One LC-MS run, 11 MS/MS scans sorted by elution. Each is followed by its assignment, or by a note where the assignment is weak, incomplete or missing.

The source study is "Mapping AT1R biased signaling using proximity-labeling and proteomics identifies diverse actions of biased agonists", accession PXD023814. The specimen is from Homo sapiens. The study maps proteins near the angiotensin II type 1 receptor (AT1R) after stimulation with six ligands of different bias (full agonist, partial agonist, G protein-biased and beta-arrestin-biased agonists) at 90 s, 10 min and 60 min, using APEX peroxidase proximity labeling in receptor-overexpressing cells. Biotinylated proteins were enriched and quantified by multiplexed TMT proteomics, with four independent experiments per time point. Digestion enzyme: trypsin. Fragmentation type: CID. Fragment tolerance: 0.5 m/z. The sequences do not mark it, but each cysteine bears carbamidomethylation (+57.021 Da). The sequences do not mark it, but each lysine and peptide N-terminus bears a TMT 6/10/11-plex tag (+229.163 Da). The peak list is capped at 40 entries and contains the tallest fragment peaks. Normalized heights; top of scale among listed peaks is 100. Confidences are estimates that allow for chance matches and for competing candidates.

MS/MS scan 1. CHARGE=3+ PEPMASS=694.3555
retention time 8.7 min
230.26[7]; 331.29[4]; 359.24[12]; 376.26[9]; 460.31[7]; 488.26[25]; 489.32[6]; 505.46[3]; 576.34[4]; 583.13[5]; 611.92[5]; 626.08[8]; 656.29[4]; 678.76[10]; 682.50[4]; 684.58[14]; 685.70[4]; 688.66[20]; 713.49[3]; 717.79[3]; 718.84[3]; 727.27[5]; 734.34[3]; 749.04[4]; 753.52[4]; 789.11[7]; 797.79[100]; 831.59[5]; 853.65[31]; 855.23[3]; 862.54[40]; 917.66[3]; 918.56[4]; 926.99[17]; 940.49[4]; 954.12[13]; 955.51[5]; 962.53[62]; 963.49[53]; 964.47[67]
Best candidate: no peptide assigned

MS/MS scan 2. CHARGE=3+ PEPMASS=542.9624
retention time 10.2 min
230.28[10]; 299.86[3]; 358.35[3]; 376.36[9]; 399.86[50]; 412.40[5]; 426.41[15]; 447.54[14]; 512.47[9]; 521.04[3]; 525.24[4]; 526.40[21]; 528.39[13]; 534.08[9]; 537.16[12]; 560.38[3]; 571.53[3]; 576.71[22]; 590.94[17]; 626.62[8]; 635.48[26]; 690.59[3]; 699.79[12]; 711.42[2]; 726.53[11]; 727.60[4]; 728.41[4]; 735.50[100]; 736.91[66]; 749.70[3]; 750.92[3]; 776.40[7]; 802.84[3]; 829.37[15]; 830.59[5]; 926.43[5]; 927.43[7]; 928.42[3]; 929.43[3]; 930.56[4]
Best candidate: none found

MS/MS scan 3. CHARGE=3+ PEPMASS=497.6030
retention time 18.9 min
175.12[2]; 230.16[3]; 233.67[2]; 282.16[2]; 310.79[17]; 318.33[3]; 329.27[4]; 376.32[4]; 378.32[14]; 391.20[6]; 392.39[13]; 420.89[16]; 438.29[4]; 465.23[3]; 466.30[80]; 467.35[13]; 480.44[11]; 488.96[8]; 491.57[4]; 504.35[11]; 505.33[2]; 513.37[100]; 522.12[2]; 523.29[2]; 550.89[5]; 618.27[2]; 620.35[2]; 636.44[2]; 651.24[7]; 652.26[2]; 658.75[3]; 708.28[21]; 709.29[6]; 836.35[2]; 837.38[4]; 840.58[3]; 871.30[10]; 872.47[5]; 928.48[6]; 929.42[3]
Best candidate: VHPGYGFLSER 0.99
Peaks accounted for: 513.37 (y9^2), 466.30 (b2), 708.28 (y6), 310.79 (b4^2), 420.89 (b6^2), 392.39 (b5^2), 467.35 (b2+i), 504.35 (y4), 871.30 (y7), 651.24 (y5), 391.20 (y3), 709.29 (y6+i), 928.48 (y8), 550.89 (b8^2), 872.47 (y7+i), 329.27 (b1), 438.29 (a2), 840.58 (b6), 929.42 (y8+i), 233.67 (b2^2), 652.26 (y5+i), 505.33 (y4+i), 282.16 (b3^2), 620.35 (b4), 175.12 (y1)

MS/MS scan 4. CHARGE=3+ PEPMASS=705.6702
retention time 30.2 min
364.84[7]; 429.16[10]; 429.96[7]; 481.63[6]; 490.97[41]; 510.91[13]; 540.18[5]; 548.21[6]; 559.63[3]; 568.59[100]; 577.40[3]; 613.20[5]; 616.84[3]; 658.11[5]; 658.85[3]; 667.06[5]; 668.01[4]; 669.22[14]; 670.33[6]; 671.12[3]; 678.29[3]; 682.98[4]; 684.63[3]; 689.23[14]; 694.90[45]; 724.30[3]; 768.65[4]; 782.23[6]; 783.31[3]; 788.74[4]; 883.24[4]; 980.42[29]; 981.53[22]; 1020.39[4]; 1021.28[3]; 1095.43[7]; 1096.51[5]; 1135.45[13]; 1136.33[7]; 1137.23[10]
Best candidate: HFVDEYDPTIEDSYR 0.99
Peaks accounted for: 568.59 (b7^2), 490.97 (y8^2), 980.42 (y8), 981.53 (y8+i), 669.22 (y5), 510.91 (b6^2), 1135.45 (b7), 429.16 (b5^2), 1136.33 (b7+i), 1095.43 (y9), 782.23 (y6), 548.21 (y9^2), 670.33 (y5+i), 1096.51 (y9+i), 540.18 (y4), 613.20 (b3), 1020.39 (b6), 883.24 (y7), 1021.28 (b6+i), 783.31 (y6+i), 616.84 (b8^2)

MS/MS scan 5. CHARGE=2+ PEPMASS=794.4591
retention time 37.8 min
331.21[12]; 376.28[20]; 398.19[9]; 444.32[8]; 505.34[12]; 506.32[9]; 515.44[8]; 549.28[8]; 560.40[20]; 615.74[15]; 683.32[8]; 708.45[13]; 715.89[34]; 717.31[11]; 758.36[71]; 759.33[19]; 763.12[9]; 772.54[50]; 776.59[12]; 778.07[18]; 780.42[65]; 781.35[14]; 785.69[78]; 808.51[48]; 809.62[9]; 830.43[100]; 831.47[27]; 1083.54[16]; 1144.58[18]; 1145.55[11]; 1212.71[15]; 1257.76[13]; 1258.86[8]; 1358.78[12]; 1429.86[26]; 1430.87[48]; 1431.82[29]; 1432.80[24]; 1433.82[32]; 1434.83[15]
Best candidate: TIAQDYGVLK + a sodium ion in place of a proton (+21.982 Da) (site open) 0.90
Peaks accounted for: 785.69 (prec-H2O^2), 780.42 (b5), 808.51 (y5), 376.28 (y1), 1144.58 (y8), 1212.71 (b9), 781.35 (b5+i), 1257.76 (y9), 331.21 (b1), 1145.55 (y8+i), 809.62 (y5+i), 444.32 (b2), 1258.86 (y9+i), 515.44 (b3)

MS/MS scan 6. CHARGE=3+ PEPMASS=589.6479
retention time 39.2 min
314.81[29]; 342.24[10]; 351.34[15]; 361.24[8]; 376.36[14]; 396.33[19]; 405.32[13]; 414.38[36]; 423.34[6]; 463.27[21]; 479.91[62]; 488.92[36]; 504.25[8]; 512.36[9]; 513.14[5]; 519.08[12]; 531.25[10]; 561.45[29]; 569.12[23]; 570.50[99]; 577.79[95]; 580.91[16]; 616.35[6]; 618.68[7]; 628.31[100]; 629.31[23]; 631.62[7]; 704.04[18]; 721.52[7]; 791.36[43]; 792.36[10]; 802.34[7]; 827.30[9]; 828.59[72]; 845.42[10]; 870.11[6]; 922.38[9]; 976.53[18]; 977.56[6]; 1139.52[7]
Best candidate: VLSGGTTMYPGIADR 0.90
Peaks accounted for: 628.31 (y6), 570.50 (b9^2), 479.91 (b8-H2O^2), 791.36 (y7), 414.38 (a2 or b7-H2O^2), 488.92 (b8^2), 314.81 (y6^2), 561.45 (b9-H2O^2), 629.31 (y6+i), 396.33 (y7^2), 976.53 (b8), 704.04 (b12^2), 845.42 (b7), 531.25 (y5), 792.36 (y7+i), 512.36 (y9^2), 922.38 (y8), 361.24 (y3), 1139.52 (b9), 618.68 (b10^2), 423.34 (b7^2), 977.56 (b8+i)

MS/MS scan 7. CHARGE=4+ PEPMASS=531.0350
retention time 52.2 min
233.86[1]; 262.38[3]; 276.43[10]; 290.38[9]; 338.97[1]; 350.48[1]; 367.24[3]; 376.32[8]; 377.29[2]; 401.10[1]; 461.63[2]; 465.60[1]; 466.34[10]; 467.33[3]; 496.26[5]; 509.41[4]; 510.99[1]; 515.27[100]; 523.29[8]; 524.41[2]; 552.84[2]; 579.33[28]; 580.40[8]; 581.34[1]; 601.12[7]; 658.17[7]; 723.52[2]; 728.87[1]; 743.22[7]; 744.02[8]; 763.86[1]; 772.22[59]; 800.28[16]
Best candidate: HVIPMNPNTDDLFK with a sodium ion in place of a proton (+21.982 Da) (unlocalised) 0.90
Peaks accounted for: 772.22 (y11^2), 579.33 (b3), 800.28 (b12^2), 466.34 (b2), 290.38 (b3^2), 376.32 (y1), 523.29 (y2), 580.40 (b3+i), 743.22 (b11^2), 601.12 (y8^2), 367.24 (b1), 262.38 (y2^2), 467.33 (b2+i), 723.52 (y10^2), 377.29 (y1+i), 524.41 (y2+i)

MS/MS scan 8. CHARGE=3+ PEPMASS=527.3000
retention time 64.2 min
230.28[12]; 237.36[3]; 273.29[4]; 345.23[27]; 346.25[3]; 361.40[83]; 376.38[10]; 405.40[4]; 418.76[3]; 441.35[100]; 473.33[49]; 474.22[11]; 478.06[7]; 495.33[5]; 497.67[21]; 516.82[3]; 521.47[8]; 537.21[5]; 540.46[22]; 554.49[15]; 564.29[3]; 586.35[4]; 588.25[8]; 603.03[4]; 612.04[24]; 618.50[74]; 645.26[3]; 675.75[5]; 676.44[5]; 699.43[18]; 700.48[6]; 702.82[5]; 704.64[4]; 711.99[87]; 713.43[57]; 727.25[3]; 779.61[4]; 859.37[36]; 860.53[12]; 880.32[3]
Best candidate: DWNVDLIPK and a sodium ion in place of a proton (+21.982 Da), position not fixed by the fragments 0.90
Peaks accounted for: 441.35 (b5^2), 618.50 (y8^2), 473.33 (y2), 345.23 (b1), 497.67 (b6^2), 699.43 (y4), 554.49 (b7^2), 474.22 (y2+i), 376.38 (y1), 521.47 (prec-H2O^3), 700.48 (y4+i), 603.03 (b8^2), 586.35 (y3), 418.76 (y5^2), 237.36 (y2^2), 645.26 (b3)

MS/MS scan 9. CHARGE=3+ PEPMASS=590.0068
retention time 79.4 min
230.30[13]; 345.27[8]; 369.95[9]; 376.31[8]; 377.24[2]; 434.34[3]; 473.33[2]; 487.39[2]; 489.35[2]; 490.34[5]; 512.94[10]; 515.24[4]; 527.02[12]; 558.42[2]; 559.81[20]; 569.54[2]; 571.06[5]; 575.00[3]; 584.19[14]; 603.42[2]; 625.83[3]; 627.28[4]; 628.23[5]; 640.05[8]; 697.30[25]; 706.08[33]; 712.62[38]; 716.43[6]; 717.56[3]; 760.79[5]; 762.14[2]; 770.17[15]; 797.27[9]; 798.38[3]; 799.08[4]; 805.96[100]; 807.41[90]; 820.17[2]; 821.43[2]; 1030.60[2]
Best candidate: DGIILCELINK + a sodium ion in place of a proton (+21.982 Da) (site open) 0.90
Peaks accounted for: 712.62 (y10^2), 697.30 (b10^2), 584.19 (prec-H2O^3), 527.02 (b7^2), 376.31 (y1), 640.05 (b9^2), 345.27 (b1), 716.43 (y4), 571.06 (y7^2), 628.23 (b4), 490.34 (y2), 627.28 (y8^2), 515.24 (b3), 434.34 (y5^2), 717.56 (y4+i), 377.24 (y1+i), 603.42 (y3), 487.39 (a3)

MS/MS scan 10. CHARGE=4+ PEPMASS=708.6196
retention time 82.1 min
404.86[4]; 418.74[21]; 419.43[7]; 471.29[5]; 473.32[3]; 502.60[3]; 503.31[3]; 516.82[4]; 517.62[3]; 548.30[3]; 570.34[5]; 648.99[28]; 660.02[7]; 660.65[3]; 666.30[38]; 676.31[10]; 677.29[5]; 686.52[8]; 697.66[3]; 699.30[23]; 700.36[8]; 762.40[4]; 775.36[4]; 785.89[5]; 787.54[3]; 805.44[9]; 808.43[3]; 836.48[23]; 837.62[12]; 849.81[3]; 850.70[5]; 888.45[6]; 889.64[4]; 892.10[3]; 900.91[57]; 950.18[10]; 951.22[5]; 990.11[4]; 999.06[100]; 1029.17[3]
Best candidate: no reliable match

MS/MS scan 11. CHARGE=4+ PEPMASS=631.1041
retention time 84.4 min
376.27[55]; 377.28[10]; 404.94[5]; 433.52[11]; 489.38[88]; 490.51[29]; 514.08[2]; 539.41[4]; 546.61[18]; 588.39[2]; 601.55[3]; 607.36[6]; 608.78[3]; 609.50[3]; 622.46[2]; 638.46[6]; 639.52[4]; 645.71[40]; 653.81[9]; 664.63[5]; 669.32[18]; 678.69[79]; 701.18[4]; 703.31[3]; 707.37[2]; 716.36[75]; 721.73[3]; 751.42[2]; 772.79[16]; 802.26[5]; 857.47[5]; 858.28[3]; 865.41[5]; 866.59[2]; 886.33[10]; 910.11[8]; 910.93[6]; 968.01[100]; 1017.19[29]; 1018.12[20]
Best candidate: LPVVIGGLLDVDCSEDVIK with a sodium ion in place of a proton (+21.982 Da); the site is not settled 0.90
Peaks accounted for: 489.38 (y2), 376.27 (y1), 490.51 (y2+i), 1017.19 (b17^2), 546.61 (b9^2), 772.79 (y11^2), 433.52 (b7^2), 886.33 (y14^2), 377.28 (y1+i), 653.81 (b11^2), 910.11 (b15^2), 638.46 (b4), 857.47 (y13^2), 865.41 (b7), 539.41 (b3), 608.78 (y8^2), 703.31 (y4), 866.59 (b7+i), 588.39 (y3), 751.42 (b5)